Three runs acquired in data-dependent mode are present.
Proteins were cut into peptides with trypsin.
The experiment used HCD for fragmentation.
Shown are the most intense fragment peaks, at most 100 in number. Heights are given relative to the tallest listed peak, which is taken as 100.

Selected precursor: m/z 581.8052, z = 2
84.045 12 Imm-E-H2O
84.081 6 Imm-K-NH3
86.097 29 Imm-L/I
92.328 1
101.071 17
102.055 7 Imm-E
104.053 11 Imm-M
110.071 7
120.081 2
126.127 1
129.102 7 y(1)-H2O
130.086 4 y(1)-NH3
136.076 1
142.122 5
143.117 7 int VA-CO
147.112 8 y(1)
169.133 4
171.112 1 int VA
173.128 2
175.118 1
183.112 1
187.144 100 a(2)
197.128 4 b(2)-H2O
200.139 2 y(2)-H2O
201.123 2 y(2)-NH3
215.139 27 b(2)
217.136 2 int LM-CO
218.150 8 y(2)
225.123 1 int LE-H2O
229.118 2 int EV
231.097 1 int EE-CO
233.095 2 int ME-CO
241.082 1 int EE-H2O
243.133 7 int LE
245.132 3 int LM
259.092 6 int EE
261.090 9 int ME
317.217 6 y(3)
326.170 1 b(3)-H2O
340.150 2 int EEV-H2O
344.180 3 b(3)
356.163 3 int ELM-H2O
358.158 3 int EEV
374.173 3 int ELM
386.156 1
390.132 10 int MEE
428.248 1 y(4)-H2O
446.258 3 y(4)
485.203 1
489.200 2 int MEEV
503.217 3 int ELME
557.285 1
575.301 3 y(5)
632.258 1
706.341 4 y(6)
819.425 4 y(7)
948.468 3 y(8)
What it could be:
* TLELMEEVAK (very high, 99%)
Modifications: none
Formula: C50H87N11O18S
Calculated monoisotopic mass: 1161.5951 Da
Backbone bonds with an ion: 8 of 9
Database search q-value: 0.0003
Neutral mass: 1161.596 Da
Residues whose order the peaks leave open: T1-L2